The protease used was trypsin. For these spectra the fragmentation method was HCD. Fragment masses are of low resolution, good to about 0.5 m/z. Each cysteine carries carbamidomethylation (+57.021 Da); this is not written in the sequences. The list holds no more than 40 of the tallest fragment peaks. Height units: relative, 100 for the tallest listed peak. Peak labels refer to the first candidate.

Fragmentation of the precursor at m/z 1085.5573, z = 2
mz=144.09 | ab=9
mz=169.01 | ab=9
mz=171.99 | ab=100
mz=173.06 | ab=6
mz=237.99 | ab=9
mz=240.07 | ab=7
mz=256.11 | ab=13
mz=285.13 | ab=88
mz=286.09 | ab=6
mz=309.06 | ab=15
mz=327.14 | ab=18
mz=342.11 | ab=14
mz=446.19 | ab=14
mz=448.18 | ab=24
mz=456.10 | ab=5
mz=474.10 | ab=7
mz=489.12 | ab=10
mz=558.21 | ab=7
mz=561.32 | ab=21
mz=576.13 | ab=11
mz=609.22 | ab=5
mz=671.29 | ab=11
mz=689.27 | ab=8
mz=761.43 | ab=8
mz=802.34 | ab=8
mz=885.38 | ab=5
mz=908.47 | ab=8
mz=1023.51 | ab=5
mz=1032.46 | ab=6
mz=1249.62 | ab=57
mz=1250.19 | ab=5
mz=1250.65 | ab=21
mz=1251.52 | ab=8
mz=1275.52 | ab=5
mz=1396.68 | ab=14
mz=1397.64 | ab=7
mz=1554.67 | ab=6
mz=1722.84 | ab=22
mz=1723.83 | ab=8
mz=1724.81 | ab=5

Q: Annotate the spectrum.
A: {"144.09": "a1", "171.99": "b1", "285.13": "b2", "448.18": "b3 or y4", "561.32": "y5", "761.43": "y7", "908.47": "y8", "1023.51": "y9", "1249.62": "y11", "1396.68": "y12", "1397.64": "y12 iso1", "1554.67": "y14", "1722.84": "y16 or b15"}

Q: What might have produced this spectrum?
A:
#1 [+43.0058]-QLYPASAFPEDFSILTTVK | 0.90

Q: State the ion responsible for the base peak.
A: m/z 171.99 = b1; the first residue (Q), charge 1+.

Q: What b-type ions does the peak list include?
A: b1 and b2.